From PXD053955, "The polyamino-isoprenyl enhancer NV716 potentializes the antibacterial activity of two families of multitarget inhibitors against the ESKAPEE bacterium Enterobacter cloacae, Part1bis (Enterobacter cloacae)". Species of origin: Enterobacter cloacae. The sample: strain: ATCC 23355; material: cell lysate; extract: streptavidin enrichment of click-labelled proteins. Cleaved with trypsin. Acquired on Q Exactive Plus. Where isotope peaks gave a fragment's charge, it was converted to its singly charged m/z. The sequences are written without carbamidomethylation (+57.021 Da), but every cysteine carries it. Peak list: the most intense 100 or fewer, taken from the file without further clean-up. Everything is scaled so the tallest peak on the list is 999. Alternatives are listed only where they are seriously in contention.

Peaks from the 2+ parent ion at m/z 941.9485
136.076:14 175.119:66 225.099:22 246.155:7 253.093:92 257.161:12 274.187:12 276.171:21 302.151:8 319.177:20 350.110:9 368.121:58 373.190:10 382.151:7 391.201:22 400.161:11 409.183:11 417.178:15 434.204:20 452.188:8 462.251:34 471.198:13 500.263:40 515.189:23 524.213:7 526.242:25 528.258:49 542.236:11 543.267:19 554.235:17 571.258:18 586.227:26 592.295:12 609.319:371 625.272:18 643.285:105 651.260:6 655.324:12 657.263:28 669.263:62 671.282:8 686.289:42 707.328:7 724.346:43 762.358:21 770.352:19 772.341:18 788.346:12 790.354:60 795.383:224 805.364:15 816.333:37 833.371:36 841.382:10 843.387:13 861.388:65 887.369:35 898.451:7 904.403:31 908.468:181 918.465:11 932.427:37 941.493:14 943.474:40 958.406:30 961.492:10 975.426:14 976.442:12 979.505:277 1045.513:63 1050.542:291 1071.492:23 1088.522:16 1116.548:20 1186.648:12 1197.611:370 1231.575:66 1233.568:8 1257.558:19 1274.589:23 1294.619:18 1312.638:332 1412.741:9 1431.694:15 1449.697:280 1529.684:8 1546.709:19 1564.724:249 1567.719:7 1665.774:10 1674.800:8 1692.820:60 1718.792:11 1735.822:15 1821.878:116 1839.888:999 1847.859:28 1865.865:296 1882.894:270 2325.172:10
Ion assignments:
175.119,y1 +R
274.187,y2 +V
462.251,y4 +GM
609.319,y5 +F
724.346,y6 +D
795.383,y7 +A
908.468,y8 +I
979.505,y9 +A
1050.542,y10 +A
1197.611,y11 +F
1312.638,y12 +D
1449.697,y13 +H
1564.724,y14 +D
1735.822,y15 +K[Carbamyl]
319.177,b2 +FK[Carbamyl]
434.204,b3 +D
571.258,b4 +H
686.289,b5 +D
904.403,b7 +FA
975.426,b8 +A
1088.522,b9 +I
1274.589,b11 +AD
805.364,b14(2+) +FGM
257.161,y2-NH3
592.295,y5-NH3
961.492,y9-H2O
1294.619,y12-H2O
1431.694,y13-H2O
1546.709,y14-H2O
1718.792,y15-NH3
302.151,b2-NH3
417.178,b3-NH3
554.235,b4-NH3
669.263,b5-NH3
816.333,b6-NH3
887.369,b7-NH3
958.406,b8-NH3
1071.492,b9-NH3
1257.558,b11-NH3
543.267,a4
1882.894,precursor
225.099,internal-DH-CO
253.093,internal-DH
368.121,internal-DHD
400.161,internal-HDF
471.198,internal-HDFA
515.189,internal-DHDF
976.442,b8+i
Best hit: FK[Carbamyl]DHDFAAIADFGMVR 0.80 or [Carbamyl]-FKDHDFAAIADFGMVR 0.10
The fragments leave the site open.